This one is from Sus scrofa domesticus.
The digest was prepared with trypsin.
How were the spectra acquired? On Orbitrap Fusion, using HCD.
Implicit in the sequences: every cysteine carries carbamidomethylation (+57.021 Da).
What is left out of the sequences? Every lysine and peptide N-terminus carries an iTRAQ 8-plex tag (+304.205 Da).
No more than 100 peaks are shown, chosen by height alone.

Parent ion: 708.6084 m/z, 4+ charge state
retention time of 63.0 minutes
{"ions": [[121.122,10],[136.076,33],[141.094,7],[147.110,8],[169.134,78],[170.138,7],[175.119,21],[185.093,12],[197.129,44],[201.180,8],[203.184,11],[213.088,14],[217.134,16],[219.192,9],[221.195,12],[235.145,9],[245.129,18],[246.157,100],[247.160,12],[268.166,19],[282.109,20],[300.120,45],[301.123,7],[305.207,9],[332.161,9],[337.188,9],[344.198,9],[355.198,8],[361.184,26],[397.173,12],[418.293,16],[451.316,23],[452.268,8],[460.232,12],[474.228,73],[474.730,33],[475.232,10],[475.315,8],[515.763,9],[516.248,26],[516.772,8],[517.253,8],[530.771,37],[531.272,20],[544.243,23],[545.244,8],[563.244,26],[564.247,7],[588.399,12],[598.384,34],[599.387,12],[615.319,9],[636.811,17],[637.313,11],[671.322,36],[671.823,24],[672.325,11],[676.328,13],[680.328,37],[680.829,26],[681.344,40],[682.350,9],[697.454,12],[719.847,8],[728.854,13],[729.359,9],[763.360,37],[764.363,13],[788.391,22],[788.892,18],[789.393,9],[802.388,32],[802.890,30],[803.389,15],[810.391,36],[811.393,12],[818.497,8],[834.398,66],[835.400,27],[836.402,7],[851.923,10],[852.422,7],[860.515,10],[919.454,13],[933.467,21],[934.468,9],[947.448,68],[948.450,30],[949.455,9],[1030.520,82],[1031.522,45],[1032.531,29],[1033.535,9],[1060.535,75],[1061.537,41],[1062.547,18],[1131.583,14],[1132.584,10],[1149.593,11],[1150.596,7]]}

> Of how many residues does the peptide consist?
Length: 23 residues.

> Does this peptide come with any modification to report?
Nope.

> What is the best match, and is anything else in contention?
FNDEHIPDSPFVVPVASLSDDAR (confidence 99%)

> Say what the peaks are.
121.122 → tag reporter
169.134 → int(VP-CO)
170.138 → int(VP-CO) iso1
175.119 → y1
185.093 → int(SP)
197.129 → int(VP)
213.088 → int(PD)
217.134 → int(PF-CO)
245.129 → int(PF)
246.157 → y2
247.160 → y2 iso1
268.166 → int(PVA)
282.109 → int(PDS-H2O)
300.120 → int(PDS)
301.123 → int(PDS) iso1
332.161 → int(SPF)
344.198 → int(PFV)
355.198 → int(PVAS)
361.184 → y3
397.173 → int(PDSP)
474.228 → b5++
474.730 → b5++ iso1
475.232 → b5++ iso2
515.763 → y10++
530.771 → b6++
531.272 → b6++ iso1
544.243 → int(PDSPF)
545.244 → int(PDSPF) iso1
563.244 → y5
564.247 → y5 iso1
636.811 → b8++
637.313 → b8++ iso1
671.322 → b9-H2O++
671.823 → b9-H2O++ iso1
672.325 → b9-H2O++ iso2
676.328 → y6
680.328 → b9++
680.829 → b9++ iso1
681.344 → b3
682.350 → b3 iso1
719.847 → b10-H2O++
728.854 → b10++
729.359 → b10++ iso1
763.360 → y7
764.363 → y7 iso1
802.388 → b11++
802.890 → b11++ iso1
803.389 → b11++ iso2
810.391 → b4
811.393 → b4 iso1
834.398 → y8
835.400 → y8 iso1
836.402 → y8 iso2
851.923 → b12++
852.422 → b12++ iso1
919.454 → a5
933.467 → y9
934.468 → y9 iso1
947.448 → b5
948.450 → b5 iso1
949.455 → b5 iso2
1030.520 → y10
1031.522 → y10 iso1
1032.531 → y10 iso2
1033.535 → y10 iso3
1060.535 → b6
1061.537 → b6 iso1
1062.547 → b6 iso2
Looks chimeric with: LGLTEEDSIYVFK, 3+, precursor 708.06. Ions: y1 451.316, y2 598.384, y3 697.454, b5 818.497, y4 860.515, b8 1149.593